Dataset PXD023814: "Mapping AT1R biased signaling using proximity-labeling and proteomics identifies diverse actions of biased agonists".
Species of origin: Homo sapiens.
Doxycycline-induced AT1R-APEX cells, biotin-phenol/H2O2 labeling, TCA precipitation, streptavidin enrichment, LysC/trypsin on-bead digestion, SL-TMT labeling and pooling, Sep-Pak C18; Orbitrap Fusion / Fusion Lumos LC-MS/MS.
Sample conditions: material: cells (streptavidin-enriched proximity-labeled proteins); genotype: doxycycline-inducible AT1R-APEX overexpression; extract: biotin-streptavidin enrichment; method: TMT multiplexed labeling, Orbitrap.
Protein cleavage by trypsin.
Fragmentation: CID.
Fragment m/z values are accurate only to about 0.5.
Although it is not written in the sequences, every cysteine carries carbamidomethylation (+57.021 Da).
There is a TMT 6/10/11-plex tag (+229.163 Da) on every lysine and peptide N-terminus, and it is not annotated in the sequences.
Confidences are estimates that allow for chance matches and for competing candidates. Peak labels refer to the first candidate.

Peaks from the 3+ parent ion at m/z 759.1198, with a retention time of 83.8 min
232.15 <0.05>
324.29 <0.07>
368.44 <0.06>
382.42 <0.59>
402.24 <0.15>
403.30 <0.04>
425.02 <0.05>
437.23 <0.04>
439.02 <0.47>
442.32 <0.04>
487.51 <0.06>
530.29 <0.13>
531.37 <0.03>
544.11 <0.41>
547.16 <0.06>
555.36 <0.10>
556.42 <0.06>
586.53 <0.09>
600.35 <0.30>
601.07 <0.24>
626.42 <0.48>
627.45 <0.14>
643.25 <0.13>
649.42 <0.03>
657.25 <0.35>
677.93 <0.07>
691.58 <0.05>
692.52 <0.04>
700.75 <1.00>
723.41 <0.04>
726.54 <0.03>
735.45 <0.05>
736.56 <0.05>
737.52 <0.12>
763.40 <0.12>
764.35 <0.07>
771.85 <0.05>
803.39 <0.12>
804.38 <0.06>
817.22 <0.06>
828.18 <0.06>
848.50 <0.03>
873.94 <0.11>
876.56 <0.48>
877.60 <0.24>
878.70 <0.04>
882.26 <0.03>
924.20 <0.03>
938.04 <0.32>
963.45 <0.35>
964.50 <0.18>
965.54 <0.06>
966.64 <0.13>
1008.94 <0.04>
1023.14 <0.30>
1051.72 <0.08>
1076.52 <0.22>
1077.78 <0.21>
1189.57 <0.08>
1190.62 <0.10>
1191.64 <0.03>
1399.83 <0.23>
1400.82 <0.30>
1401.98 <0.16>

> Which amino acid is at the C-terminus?
Arginine (R)

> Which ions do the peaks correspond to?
{"232.15": "y2 +GR", "402.24": "y4 +GL", "530.29": "y5 +Q", "803.39": "y7 +CL", "963.45": "y8 +C", "1076.52": "y9 +I", "1189.57": "y10 +L", "1399.83": "y12 +PL", "700.75": "y12++", "442.32": "b2 +VI", "555.36": "b3 +I", "626.42": "b4 +A", "763.40": "b5 +H", "382.42": "b5++", "876.56": "b6 +L", "439.02": "b6++", "487.51": "b7++ +P", "544.11": "b8++ +L", "600.35": "b9++ +L", "657.25": "b10++ +I", "873.94": "b13++ +CCL", "938.04": "b14++ +Q", "735.45": "a5", "403.30": "y4 isotope", "531.37": "y5 isotope", "627.45": "b4 isotope", "764.35": "b5 isotope", "804.38": "y7 isotope", "877.60": "b6 isotope", "964.50": "y8 isotope"}

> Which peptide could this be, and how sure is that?
VIIAHLPLLICCLQGLGR - 0.99

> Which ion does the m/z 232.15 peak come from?
The signal at m/z 232.15 is annotated y2: the last 2 residues (GR), charge 1+.

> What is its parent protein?
Phosphatidylinositol 4-kinase alpha (PI4KA, P42356), residues 474 to 491.

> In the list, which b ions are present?
b2, b3, b4, b5, b6, b7, b8, b9, b10, b13 and b14.

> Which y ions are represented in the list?
y2, y4, y5, y7, y8, y9, y10 and y12.